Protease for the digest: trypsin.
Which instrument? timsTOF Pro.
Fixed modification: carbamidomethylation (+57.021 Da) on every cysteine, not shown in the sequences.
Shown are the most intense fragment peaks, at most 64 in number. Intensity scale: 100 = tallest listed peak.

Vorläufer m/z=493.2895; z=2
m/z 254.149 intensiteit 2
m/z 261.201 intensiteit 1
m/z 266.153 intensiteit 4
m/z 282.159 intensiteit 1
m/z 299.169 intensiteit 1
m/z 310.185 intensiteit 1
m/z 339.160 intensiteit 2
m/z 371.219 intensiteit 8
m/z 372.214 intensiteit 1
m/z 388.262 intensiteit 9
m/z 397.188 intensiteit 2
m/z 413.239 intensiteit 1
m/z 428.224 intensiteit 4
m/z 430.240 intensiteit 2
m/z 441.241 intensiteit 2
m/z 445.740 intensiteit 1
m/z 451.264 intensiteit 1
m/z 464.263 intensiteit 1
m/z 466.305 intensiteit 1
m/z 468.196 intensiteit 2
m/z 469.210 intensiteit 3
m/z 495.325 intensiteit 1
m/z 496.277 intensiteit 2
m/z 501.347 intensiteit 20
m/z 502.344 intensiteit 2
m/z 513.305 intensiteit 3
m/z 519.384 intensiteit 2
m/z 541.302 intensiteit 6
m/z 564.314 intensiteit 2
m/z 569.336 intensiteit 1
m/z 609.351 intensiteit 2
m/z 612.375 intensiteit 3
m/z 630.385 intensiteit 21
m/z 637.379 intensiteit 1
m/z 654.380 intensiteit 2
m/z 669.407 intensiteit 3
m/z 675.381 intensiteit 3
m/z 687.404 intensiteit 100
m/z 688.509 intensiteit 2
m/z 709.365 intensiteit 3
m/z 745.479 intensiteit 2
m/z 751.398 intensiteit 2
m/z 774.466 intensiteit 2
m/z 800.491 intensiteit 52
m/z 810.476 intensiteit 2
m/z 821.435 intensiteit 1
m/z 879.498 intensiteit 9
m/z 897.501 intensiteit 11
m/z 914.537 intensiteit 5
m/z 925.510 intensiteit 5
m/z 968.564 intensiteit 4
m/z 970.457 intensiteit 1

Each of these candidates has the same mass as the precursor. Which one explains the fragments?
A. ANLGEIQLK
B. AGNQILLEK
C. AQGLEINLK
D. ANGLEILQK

A; ANLGEIQLK. b and y ions that find a matching peak: 7 for A, 1 for B, 1 for C and 5 for D.

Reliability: confident, 99%
Assignments: b3 at 299.169 | b4-NH3 at 339.160 | y3 at 388.262 | int LGEI at 413.239 | y4 at 501.347 | y5-H2O at 612.375 | y5 at 630.385 | y6 at 687.404 | b7-NH3 at 709.365 | y7 at 800.491 | y8-NH3 at 897.501 | y8 at 914.537